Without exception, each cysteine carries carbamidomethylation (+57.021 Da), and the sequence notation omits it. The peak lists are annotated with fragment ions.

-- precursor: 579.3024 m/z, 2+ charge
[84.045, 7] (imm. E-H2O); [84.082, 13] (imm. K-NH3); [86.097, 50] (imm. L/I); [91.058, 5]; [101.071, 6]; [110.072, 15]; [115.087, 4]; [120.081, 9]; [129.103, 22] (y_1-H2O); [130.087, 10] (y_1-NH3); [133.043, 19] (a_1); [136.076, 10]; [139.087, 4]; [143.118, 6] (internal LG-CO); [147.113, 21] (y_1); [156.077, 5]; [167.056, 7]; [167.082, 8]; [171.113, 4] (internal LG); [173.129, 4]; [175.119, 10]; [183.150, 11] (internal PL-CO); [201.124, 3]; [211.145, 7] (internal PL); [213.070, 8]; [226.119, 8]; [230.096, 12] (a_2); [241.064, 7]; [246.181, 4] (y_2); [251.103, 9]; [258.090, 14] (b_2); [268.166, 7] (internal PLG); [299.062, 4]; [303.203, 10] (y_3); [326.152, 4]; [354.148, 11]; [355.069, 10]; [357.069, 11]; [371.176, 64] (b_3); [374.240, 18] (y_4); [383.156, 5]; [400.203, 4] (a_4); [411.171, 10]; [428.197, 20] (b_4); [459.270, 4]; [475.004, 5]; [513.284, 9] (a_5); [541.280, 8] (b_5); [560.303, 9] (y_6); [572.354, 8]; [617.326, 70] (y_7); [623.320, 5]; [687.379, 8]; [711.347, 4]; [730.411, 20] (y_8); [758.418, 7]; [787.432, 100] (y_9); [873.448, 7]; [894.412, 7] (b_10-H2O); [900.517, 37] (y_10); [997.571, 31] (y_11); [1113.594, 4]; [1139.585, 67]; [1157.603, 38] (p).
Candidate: CPLGIGGEAGVK
Probability correct: 99%
Modifications: only the fixed ones | Calculated monoisotopic mass: 1156.5910 Da | Mass error: -0.7 ppm | Share of listed intensity explained: 69% | Bonds covered: 10 of 11 | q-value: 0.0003 | Observed mass: 1156.590 Da | Residues whose order the peaks leave open: G7-E8

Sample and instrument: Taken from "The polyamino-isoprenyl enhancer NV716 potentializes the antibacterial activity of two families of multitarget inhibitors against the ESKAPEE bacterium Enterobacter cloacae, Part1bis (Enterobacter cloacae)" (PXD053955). The sample originates from Enterobacter cloacae. Experimental condition: strain: ATCC 23355; material: cell lysate; extract: streptavidin enrichment of click-labelled proteins. Proteins were cut into peptides with trypsin. The experiment used Q Exactive Plus as its mass spectrometer. These are deconvoluted peaks, so an ion of higher charge, the precursor included, can appear at its 1+ m/z.